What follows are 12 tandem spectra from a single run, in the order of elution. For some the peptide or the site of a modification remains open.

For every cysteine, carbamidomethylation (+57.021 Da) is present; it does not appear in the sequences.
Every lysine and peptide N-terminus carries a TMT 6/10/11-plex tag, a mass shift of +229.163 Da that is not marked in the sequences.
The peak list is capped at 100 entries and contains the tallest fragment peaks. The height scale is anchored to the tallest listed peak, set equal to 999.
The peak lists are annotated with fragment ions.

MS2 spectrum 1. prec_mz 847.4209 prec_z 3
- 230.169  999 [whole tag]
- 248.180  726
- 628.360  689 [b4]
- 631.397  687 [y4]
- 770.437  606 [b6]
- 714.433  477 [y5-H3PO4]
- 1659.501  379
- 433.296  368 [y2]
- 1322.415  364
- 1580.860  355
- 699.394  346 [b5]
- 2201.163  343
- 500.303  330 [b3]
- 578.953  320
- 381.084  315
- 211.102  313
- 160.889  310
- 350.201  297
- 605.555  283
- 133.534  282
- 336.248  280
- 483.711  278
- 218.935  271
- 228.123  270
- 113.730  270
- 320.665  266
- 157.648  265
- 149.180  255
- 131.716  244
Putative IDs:
#1 AAQQAASSSGQGQQAQT(ph)PTGK: probable, 85%

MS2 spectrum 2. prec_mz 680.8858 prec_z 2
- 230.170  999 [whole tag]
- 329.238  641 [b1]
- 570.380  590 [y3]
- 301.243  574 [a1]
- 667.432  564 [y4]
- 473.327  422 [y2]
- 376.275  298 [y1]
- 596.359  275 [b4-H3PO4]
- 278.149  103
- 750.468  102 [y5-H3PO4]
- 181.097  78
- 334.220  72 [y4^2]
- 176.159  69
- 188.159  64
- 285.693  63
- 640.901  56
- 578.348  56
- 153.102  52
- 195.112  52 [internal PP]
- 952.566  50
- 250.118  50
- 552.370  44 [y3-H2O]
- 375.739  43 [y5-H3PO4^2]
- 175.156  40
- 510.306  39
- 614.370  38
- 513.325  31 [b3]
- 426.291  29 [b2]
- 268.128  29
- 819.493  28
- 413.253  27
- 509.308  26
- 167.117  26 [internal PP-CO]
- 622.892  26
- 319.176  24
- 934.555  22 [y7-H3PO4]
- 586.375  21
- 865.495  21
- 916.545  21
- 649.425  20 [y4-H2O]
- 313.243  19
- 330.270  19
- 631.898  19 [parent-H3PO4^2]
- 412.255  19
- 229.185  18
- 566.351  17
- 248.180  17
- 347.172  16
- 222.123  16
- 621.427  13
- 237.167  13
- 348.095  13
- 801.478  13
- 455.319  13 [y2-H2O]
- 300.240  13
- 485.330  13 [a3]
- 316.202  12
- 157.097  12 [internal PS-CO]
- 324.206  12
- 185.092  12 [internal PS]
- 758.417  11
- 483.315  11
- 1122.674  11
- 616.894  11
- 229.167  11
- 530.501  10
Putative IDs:
#1 VPST(ph)PPPK: secure, 99%

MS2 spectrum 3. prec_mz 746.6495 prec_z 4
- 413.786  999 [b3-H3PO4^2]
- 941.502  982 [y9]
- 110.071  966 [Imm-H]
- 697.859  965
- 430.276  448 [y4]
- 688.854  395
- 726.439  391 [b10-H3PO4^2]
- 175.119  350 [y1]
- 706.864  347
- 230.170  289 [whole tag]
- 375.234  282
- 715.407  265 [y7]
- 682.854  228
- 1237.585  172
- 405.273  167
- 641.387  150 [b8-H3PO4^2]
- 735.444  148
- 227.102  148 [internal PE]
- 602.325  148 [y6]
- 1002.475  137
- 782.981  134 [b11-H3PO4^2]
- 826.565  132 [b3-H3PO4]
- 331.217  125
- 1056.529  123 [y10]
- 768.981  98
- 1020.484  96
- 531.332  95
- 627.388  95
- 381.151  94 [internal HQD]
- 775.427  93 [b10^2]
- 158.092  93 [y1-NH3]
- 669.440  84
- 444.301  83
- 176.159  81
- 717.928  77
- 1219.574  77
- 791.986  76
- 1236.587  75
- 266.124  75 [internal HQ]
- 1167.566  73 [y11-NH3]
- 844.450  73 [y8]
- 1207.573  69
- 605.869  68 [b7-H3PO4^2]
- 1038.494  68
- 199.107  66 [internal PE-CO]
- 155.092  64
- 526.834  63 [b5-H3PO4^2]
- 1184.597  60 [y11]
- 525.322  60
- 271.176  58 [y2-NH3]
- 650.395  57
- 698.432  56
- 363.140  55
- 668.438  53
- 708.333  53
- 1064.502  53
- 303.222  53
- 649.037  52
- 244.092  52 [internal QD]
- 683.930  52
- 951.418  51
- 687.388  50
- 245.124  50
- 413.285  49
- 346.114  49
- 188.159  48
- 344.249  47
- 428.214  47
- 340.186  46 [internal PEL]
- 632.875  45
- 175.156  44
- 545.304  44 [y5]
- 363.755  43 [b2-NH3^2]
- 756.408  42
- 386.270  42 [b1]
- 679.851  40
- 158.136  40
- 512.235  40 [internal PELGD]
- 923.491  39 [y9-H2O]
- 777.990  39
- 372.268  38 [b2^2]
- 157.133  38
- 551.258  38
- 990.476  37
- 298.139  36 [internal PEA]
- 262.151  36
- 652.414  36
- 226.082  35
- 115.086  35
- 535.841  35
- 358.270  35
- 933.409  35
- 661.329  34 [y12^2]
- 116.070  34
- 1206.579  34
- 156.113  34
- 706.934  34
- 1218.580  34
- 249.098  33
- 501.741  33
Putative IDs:
#1 RKT(ph)PEASAIGLHQDPELGDAALR: secure, 99%

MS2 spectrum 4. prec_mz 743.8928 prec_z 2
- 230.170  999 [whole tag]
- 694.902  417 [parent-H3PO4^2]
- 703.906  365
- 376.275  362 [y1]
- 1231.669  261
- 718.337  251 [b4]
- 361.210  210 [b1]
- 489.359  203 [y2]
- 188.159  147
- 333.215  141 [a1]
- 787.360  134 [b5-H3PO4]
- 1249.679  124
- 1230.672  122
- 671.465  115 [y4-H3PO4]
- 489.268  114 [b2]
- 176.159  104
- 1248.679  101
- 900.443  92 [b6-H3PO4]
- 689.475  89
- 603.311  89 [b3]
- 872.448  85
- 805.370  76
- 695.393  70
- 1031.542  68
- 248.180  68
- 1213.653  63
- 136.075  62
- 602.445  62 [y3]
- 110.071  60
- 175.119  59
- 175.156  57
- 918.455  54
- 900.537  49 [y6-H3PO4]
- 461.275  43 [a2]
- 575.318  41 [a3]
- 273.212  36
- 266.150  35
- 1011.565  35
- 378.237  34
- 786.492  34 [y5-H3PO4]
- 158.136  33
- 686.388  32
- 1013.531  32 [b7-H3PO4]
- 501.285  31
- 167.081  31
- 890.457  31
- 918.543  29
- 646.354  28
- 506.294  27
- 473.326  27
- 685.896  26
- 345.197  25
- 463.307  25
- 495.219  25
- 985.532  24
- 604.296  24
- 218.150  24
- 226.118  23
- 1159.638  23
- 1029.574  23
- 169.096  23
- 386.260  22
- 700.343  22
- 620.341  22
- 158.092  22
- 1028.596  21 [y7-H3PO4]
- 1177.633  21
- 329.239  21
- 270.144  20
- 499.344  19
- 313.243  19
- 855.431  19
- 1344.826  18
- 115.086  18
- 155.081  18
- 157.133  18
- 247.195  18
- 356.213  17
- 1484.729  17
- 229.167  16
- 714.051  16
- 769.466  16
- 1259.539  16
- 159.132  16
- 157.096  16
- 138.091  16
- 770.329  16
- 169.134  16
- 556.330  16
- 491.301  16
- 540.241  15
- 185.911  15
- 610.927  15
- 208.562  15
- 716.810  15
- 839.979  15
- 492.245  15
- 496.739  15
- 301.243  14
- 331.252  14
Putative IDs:
#1 MQNDS(ph)ILK: secure, 99%

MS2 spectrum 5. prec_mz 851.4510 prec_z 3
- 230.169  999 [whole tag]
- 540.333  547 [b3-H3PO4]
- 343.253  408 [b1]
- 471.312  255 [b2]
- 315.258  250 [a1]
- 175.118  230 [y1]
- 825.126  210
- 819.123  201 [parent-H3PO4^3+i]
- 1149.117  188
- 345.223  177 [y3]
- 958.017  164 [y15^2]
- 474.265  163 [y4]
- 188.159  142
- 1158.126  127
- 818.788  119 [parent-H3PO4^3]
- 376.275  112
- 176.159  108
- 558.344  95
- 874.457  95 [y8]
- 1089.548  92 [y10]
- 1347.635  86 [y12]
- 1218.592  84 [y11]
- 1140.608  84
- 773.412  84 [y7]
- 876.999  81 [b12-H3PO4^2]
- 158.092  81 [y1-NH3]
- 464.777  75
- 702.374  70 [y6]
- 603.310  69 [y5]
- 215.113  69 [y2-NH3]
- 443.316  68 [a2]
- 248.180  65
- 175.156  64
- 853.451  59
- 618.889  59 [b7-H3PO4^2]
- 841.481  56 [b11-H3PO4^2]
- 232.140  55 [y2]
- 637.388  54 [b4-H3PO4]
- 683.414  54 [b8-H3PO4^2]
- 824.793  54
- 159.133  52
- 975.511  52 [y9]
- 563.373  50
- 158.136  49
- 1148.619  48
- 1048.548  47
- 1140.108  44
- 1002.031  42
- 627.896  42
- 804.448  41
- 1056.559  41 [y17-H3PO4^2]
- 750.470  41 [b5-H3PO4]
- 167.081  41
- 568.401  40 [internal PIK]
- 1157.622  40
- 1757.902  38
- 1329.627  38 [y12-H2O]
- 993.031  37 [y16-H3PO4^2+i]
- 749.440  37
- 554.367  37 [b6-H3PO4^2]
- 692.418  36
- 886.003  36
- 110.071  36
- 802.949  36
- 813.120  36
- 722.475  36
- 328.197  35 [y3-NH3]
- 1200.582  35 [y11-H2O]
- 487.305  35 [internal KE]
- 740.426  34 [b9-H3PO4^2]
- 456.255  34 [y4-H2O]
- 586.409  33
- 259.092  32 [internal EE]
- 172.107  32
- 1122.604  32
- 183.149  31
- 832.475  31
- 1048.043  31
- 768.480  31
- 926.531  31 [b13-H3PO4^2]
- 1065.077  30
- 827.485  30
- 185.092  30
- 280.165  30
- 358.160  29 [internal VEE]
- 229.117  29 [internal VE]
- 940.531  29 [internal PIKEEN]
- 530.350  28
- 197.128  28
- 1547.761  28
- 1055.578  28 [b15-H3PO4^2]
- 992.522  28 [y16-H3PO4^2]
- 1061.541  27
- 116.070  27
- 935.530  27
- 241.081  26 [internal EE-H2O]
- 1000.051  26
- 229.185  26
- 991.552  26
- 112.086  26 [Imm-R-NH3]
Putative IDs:
#1 LQS(ph)PIKEENTTAVEEIGR: secure, 99%

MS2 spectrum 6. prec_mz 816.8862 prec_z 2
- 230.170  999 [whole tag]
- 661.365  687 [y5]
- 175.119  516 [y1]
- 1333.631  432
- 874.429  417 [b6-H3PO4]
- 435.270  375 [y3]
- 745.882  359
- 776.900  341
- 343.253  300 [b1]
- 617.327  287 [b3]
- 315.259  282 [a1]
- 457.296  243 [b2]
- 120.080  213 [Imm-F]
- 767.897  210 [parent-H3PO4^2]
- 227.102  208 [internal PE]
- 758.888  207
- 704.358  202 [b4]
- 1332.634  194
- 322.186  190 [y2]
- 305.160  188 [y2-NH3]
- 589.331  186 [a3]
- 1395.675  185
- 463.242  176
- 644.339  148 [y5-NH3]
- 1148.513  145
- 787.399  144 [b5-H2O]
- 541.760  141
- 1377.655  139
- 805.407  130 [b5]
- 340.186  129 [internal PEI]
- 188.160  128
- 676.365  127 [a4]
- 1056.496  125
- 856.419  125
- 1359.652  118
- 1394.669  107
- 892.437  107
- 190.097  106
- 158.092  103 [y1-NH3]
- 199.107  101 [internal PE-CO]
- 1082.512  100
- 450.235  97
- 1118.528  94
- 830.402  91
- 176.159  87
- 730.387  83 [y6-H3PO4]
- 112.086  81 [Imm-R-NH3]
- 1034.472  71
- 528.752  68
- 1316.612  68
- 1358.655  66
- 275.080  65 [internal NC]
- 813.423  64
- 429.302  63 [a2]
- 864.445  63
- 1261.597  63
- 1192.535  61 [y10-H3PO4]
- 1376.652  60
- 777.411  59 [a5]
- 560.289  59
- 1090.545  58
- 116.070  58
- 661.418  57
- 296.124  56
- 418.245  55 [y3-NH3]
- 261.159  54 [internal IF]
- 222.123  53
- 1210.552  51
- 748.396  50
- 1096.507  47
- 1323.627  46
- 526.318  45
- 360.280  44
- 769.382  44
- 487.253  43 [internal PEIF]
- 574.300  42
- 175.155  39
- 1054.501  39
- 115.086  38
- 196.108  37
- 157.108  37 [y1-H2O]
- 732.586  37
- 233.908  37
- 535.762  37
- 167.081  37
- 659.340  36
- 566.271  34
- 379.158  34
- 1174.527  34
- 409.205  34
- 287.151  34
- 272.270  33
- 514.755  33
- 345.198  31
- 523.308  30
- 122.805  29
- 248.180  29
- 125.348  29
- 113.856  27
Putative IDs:
#1 LNCSTS(ph)PEIFR: probable, 90%
#2 LNCST(ph)SPEIFR: outside chance, 5%
The peaks do not settle the modification site.

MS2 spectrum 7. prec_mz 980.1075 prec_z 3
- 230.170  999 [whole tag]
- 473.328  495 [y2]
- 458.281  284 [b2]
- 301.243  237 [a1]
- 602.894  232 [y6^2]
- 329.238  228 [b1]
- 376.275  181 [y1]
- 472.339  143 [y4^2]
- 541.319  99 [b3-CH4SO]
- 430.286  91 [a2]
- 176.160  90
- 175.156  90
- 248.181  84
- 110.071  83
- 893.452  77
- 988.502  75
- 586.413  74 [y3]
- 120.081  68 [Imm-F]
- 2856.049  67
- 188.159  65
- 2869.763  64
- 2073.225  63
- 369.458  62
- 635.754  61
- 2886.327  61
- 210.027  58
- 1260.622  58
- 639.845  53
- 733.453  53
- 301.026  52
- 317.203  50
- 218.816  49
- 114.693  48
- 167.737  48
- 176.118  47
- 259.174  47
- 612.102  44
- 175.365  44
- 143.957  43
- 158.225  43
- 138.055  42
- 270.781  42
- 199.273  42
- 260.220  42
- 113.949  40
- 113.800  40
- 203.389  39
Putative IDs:
#1 VEM(ox)Y(ph)S(ph)GSDDDDDFNKLPK: outside chance, 35%
#2 VEM(ox)Y(ph)SGS(ph)DDDDDFNKLPK: outside chance, 30%
#3 VEM(ox)YS(ph)GS(ph)DDDDDFNKLPK: outside chance, 25%
The peaks do not settle the modification site.

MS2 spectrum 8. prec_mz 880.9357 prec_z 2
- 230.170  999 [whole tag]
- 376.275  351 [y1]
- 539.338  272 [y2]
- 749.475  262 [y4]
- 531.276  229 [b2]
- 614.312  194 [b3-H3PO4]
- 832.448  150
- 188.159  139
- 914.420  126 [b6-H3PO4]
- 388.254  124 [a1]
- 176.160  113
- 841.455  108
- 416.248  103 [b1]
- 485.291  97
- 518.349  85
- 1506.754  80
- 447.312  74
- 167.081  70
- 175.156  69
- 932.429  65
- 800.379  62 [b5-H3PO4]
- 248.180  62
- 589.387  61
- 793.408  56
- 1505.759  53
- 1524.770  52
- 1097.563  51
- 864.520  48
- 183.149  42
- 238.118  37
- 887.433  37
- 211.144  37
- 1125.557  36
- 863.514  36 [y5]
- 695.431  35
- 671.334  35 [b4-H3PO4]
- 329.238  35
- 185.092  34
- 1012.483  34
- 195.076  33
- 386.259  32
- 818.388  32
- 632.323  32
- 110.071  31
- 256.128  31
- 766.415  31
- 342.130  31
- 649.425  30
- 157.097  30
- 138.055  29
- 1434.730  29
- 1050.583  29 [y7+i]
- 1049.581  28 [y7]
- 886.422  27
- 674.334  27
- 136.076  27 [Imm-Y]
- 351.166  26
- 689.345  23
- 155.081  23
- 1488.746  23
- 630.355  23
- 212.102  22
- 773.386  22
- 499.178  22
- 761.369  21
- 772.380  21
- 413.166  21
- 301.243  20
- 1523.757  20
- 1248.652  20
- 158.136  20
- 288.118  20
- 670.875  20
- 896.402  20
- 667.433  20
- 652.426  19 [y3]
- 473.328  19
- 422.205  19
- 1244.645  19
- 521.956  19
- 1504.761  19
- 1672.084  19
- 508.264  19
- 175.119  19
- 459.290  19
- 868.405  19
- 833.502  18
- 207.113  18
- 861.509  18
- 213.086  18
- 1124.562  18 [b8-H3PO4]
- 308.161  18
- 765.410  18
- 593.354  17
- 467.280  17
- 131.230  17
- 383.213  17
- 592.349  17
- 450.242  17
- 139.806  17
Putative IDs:
#1 WDT(ph)GENPIYK: secure, 99%

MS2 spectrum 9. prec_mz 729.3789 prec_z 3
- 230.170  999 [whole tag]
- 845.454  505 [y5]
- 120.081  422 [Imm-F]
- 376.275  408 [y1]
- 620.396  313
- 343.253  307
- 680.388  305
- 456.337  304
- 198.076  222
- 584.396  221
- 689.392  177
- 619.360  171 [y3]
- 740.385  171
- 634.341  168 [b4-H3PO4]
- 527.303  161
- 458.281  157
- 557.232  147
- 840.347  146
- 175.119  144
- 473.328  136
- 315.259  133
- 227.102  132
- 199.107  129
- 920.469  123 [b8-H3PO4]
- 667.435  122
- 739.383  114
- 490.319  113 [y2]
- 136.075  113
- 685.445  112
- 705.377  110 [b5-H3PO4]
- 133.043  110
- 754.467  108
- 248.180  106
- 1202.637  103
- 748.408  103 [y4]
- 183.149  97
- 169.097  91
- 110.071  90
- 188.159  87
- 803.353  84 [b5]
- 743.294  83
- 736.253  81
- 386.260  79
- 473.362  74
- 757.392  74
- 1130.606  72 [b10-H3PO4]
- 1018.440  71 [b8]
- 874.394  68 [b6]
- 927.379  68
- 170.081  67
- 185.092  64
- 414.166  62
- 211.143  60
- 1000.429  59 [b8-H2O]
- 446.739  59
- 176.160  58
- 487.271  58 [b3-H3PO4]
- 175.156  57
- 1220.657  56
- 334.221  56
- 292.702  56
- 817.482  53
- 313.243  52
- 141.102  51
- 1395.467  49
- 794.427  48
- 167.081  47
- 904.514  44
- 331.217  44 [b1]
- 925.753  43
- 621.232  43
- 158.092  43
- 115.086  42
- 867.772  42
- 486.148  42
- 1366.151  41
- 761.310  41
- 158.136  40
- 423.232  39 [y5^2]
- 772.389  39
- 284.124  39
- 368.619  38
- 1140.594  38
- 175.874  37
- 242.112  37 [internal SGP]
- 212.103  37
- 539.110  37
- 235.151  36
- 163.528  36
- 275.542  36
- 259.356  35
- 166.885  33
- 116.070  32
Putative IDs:
#1 TSS(ph)FAASGPLIPEENK: favoured, 65%
#2 TS(ph)SFAASGPLIPEENK: outside chance, 35%
The peaks do not settle the modification site.

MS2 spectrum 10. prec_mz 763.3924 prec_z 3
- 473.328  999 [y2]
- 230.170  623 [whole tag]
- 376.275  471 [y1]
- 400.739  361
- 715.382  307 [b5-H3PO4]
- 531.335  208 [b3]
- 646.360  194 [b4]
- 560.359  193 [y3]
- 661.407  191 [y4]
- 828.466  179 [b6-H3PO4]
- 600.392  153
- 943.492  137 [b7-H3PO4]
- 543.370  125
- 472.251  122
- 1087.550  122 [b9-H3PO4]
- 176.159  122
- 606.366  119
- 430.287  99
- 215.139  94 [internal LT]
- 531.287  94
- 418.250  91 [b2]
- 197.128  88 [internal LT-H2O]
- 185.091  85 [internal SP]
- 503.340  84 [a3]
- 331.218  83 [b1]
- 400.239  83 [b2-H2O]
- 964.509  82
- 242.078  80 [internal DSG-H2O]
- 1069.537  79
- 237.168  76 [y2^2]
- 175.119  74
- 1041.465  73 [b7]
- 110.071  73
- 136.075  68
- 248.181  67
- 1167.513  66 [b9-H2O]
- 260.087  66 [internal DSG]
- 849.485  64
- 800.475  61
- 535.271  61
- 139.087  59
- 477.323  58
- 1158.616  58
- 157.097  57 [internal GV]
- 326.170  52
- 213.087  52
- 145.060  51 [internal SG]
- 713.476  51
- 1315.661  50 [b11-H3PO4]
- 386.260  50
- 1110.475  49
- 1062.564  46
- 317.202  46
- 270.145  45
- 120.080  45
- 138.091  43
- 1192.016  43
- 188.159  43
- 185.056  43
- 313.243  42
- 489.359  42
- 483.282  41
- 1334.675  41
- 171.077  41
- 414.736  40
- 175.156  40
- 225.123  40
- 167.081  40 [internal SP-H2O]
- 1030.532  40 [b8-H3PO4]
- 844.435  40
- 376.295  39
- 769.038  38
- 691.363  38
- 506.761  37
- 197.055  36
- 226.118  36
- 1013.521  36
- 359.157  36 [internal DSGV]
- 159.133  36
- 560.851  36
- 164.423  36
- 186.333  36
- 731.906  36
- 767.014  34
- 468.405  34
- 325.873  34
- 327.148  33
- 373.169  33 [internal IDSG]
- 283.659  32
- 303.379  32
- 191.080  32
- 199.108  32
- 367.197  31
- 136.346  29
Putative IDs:
#1 TSIDS(ph)IDSGVELTTSPK: secure, 99%

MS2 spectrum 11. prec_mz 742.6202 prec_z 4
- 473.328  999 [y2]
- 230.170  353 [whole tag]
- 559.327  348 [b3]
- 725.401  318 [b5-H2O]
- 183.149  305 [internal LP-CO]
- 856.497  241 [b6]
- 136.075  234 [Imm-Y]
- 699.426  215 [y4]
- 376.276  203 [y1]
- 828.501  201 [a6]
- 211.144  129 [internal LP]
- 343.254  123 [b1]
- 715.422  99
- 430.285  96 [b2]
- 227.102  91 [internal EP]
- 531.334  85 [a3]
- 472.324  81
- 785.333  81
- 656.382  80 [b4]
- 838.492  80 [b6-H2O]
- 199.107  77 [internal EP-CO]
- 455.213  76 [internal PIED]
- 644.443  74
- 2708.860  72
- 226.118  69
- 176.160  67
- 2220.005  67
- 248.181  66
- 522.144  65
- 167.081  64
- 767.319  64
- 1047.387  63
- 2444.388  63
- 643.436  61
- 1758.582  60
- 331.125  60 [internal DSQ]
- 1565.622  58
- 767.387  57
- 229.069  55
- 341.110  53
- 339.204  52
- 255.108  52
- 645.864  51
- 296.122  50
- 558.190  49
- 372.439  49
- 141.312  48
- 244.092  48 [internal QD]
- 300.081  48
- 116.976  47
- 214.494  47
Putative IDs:
#1 LSEPSLPIEDSQDLYNAS(ph)PEPK: favoured, 65%
#2 LSEPSLPIEDS(ph)QDLYNASPEPK: outside chance, 15%
#3 LSEPSLPIEDSQDLY(ph)NASPEPK: outside chance, 10%
The peaks do not settle the modification site.

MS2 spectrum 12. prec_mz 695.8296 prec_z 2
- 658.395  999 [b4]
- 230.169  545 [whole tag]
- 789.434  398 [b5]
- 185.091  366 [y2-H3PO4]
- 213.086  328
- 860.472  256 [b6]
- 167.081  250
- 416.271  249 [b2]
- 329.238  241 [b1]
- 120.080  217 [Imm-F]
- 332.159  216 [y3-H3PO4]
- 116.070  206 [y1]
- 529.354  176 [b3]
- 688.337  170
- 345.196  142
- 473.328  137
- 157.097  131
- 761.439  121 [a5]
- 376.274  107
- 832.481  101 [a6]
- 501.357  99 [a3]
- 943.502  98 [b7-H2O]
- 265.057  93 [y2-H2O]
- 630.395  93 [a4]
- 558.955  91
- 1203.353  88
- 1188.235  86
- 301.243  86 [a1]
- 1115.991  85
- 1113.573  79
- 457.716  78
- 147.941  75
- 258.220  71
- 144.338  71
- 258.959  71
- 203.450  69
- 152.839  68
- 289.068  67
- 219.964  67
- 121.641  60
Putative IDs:
#1 VSLEMATFS(ph)P: secure, 98%

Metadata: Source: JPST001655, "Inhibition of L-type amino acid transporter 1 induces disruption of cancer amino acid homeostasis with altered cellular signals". The material is from Homo sapiens. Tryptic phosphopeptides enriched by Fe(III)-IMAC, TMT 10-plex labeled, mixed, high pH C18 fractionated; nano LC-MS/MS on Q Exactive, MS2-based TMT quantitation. Sample conditions: material: biliary tract cancer cells; strain: KKU-100; time: 30 min; extract: Fe(III)-IMAC phosphopeptide enrichment. Digest: trypsin. Data were collected on Q Exactive.